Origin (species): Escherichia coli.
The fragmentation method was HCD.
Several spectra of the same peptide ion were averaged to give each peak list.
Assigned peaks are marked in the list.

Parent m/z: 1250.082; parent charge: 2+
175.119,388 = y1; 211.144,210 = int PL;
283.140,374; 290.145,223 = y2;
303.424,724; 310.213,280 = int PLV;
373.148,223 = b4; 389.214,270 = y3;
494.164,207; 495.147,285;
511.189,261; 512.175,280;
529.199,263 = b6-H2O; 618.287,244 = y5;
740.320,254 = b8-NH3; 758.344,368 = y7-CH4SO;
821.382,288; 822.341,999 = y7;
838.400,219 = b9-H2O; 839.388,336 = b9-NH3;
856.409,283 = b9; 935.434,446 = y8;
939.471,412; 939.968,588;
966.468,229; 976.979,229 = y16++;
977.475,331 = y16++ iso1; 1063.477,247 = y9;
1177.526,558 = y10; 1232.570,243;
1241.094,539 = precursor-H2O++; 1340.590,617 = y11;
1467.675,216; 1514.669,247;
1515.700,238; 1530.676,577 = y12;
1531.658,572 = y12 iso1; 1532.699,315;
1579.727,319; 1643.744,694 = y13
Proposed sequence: SNNGSSPLVLW(kyn)YNQLGM(ox)NDVDR
Estimated probability: 0.99
Modifications: oxidation to kynurenine on W11 and oxidation on M17; Formula: C105H163N31O38S; Theoretical neutral mass: 2498.1496 Da; Bonds covered: 13 of 21; Source protein: Phosphoenolpyruvate synthase (ppsA, P23538); Protein positions: 2-23; Order taken from the database: S1-G4, P7-V9, G16-M17, N18-D19